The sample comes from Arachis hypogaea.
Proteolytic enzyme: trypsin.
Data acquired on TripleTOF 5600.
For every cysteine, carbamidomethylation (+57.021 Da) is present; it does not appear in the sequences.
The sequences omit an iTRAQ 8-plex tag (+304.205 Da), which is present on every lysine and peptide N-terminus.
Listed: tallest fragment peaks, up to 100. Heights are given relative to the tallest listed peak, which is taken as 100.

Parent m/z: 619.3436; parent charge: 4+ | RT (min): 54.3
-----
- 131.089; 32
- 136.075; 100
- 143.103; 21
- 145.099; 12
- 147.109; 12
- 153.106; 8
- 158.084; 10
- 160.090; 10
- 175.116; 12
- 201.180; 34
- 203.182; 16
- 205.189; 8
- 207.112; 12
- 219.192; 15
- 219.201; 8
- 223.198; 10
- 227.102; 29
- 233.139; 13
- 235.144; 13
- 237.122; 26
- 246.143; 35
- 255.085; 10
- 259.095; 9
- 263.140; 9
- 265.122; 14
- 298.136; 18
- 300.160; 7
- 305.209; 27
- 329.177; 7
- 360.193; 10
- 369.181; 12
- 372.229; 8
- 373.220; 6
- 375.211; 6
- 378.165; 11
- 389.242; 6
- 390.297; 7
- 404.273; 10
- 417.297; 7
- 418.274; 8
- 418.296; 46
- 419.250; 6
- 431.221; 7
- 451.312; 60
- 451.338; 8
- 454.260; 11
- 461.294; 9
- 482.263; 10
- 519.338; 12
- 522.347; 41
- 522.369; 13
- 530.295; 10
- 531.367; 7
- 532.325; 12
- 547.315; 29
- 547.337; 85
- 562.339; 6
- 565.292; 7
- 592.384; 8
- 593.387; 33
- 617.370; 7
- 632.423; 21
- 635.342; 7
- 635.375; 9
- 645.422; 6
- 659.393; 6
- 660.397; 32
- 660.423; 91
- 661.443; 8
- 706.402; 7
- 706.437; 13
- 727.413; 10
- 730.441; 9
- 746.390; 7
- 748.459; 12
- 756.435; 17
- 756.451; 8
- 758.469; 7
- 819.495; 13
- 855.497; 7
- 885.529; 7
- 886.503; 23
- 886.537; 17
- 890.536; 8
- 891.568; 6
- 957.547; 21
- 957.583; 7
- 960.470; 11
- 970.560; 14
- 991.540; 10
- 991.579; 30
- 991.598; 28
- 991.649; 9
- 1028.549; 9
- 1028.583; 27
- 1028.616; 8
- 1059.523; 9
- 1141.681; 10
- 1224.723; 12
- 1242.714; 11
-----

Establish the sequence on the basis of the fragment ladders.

Since the precursor at m/z 619.3436 has charge 4+, its neutral mass is 2473.345 Da.

y series, read from the C-terminus, starting from water plus a proton (19.018):
y1 451.312: +432.294 = K(+304.21)
y2 522.347: +71.035 = A
y3 593.387: +71.040 = A
y4 756.451: +163.064 = Y
y6 970.560: +214.109 = a gap that could be D + V
Whole peptide (MH+) minus the last y ion: 1503.79 = a gap, not read here

The b-ion series, read from the N-terminus, with a start of 1.007 (one proton):
b1 418.296: +417.289 = L/I with the terminal +304.21
b2 547.337: +129.041 = E
b3 660.423: +113.086 = L/I
b5 886.503: +226.080 = a gap that could be E + P
b6 957.547: +71.044 = A
b7 1028.583: +71.036 = A
b8 1141.681: +113.098 = L/I
b9 1242.714: +101.033 = T

The complement of y 970.560 lies 262.09 from b 1242.714: a gap that could be D + F, or M + M

Together the steps give LEL{226.080}AALT{262.09}{214.109}YAAK, with each open stretch written as its mass. Read L as L or I.

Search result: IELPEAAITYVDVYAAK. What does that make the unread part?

PE weighs 226.095, for the gap of 226.080.
YV weighs 262.132, for the gap of 262.09.
DV weighs 214.095, for the gap of 214.109.
Calculated mass 2473.393 Da; observed 2473.345 Da.

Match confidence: secure
Peaks accounted for: 136.075 Imm-Y, 298.136 int. PEA, 305.209 tag ion, 378.165 int. YVD, 390.297 a1, 418.296 b1, 451.312 y1, 519.338 a2, 522.347 y2, 547.337 b2, 593.387 y3, 632.423 a3, 660.423 b3, 756.451 y4, 886.503 b5, 957.547 b6, 970.560 y6, 1028.583 b7, 1141.681 b8, 1224.723 b9-H2O, 1242.714 b9